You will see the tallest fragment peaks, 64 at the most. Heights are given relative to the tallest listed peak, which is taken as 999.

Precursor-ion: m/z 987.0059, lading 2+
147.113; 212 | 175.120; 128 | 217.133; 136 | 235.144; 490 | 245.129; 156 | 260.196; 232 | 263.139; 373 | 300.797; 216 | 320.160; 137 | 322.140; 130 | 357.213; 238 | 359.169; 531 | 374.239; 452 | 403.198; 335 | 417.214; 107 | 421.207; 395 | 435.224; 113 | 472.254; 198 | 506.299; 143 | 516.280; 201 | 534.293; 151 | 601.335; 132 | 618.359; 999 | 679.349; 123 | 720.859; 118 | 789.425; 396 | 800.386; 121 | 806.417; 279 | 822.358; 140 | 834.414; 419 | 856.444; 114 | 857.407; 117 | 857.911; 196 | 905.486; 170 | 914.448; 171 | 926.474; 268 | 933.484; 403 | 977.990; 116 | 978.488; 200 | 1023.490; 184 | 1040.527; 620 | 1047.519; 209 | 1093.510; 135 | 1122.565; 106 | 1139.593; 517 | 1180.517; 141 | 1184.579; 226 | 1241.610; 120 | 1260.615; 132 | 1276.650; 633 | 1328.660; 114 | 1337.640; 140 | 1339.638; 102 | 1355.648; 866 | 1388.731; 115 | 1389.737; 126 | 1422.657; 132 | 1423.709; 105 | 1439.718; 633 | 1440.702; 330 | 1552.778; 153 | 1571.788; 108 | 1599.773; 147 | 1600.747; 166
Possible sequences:
1) VYGTIYHVNHGNPFNLK 0.99
Theoretical neutral mass: 1971.9955 Da
Mass error: +0.9 ppm
Intensity explained: 81%
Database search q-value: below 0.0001
From protein: Glycine N-acyltransferase (Glyat, Q5PQT3)
Order not shown by the fragments: V1-Y2, P13-F14
Peak assignments: y1 147.11, a2 235.14, b2-H2O 245.13, y2 260.20, b2 263.14, b3 320.16, internal-YGT 322.14, y3-NH3 357.21, internal-NPF 359.17, y3 374.24, b4-H2O 403.20, b4 421.21, internal-YGTI 435.22, internal-PFNL 472.25, a5 506.30, b5-H2O 516.28, b5 534.29, y5-NH3 601.34, y5 618.36, b6-H2O 679.35, y7 789.43, b14^2+ 800.39, a7 806.42, b7 834.41, b15^2+ 857.41, b15^2+ iso1 857.91, a8 905.49, y8 926.47, b8 933.48, precursor-H2O^2+ 977.99, precursor-NH3^2+ 978.49, y9-NH3 1023.49, y9 1040.53, b9 1047.52, y10-NH3 1122.57, y10 1139.59, b10 1184.58, b11 1241.61, y11 1276.65, b12-H2O 1337.64, b12 1355.65, y12 1439.72, b14 1599.77

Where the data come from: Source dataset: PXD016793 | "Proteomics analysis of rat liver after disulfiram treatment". The sample analysed here came from Rattus norvegicus. Experimental condition: strain: Sprague-Dawley; material: liver; treatment: disulfiram; dose: 100 mg/kg body weight; medium: standard diet; time: 12 weeks. The proteins were cleaved with trypsin. Instrument used: Q Exactive. Fragmentation used: HCD.